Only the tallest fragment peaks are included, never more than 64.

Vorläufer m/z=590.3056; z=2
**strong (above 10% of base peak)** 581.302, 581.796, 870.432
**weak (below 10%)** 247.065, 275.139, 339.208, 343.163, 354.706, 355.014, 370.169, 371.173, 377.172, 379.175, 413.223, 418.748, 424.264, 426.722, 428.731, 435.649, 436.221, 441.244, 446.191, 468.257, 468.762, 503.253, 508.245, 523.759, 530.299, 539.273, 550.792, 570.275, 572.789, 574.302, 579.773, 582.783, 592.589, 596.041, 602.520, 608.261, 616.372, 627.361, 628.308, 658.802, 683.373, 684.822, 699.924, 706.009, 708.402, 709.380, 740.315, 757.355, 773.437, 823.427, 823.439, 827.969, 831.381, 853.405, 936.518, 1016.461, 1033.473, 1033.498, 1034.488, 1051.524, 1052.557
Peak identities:
m/z 708.40: y5
m/z 354.71: y5 2+
m/z 823.43: y6
m/z 936.52: y7
m/z 468.76: y7 2+
m/z 1051.52: y8
m/z 628.31: b5
m/z 757.36: b6
m/z 379.18: b6 2+
m/z 870.43: b7
m/z 1033.50: b8
m/z 740.32: b6-NH3
m/z 370.17: b6-H2O 2+
m/z 853.41: b7-NH3
m/z 426.72: b7-H2O 2+
m/z 1016.46: b8-NH3
m/z 508.25: b8-H2O 2+
m/z 581.30: precursor-H2O 2+
m/z 581.80: precursor-NH3 2+
Sequences that fit:
1. QDLDRELYK (confidence 99%)
PTMs: none; Elemental formula: C51H82N14O18; Calculated mass: 1178.5932 Da; Mass error: +3.0 ppm; Share of listed intensity explained: 64%; Bond coverage: 8 of 8; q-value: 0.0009; Measured neutral mass: 1178.597 Da; Order taken from the database: none

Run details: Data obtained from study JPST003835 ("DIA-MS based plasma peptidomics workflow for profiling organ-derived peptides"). The sample originates from Mus musculus. Sample conditions: material: kidney; extract: endogenous peptide extract. Data were acquired on peptides that had not been treated with a protease. Which instrument? timsTOF HT.